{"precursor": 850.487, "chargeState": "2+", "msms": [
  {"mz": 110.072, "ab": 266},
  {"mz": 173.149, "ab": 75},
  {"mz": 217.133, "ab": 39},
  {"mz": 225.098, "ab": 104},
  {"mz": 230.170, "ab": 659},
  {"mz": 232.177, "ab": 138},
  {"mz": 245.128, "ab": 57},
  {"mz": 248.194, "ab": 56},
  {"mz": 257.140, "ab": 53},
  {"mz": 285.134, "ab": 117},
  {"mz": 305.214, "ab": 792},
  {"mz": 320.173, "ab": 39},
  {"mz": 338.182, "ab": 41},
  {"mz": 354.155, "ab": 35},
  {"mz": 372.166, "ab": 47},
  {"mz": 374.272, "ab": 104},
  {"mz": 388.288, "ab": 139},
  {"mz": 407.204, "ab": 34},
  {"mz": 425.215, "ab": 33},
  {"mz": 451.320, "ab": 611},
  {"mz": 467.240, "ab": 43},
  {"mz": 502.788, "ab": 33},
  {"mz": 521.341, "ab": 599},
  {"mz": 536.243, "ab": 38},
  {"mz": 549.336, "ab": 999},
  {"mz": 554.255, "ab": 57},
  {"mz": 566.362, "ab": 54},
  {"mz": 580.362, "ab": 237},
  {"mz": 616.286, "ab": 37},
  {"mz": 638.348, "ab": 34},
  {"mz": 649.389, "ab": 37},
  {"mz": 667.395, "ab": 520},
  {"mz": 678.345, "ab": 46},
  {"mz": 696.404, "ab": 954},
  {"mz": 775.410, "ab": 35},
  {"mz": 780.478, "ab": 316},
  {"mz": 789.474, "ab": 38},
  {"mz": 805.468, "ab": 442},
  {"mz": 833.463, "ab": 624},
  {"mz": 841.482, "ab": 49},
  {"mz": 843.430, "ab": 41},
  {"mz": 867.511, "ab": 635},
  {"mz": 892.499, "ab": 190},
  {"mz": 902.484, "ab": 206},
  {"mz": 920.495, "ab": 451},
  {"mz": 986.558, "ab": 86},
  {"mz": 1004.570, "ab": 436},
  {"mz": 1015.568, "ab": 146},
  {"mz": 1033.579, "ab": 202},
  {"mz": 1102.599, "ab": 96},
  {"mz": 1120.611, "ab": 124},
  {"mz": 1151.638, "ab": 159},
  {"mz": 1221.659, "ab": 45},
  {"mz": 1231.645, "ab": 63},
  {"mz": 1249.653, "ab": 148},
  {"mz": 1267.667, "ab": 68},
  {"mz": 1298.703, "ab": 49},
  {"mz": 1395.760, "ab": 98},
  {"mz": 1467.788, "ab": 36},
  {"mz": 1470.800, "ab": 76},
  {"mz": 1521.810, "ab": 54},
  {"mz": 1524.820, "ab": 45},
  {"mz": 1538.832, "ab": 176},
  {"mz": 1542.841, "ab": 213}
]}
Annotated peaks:
- 110.072: Imm-H
- 225.098: internal-HS
- 257.140: internal-FH-CO
- 285.134: internal-FH
- 305.214: intact tag
- 320.173: internal-HSL-H2O
- 338.182: internal-HSL
- 354.155: internal-FHS-H2O
- 372.166: internal-FHS
- 374.272: a1
- 425.215: internal-HSLS
- 451.320: y1
- 502.788: y6^2
- 521.341: a2
- 549.336: b2
- 580.362: y2
- 649.389: y3-H2O
- 667.395: y3
- 696.404: b3
- 780.478: y4
- 805.468: a4
- 833.463: b4
- 841.482: p-H2O^2
- 867.511: y5
- 892.499: a5
- 902.484: b5-H2O
- 920.495: b5
- 986.558: y6-H2O
- 1004.570: y6
- 1015.568: b6-H2O
- 1033.579: b6
- 1102.599: b7-H2O
- 1120.611: b7
- 1151.638: y7
- 1221.659: a8
- 1231.645: b8-H2O
- 1249.653: b8
- 1298.703: y8
First choice: (tmtpro)-PFFHSLSEK(tmtpro) [99%]
Calculated mass: 1698.9590 Da
Bond coverage: 8 of 8
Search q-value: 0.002
Protein: Thioredoxin (TXN, P10599)
Residues: 40-48
Organism: Homo sapiens

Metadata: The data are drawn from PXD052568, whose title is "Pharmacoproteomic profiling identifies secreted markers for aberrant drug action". Sample origin: Homo sapiens. Recorded for this sample: strain: HepaRG. Proteolysis was carried out with trypsin.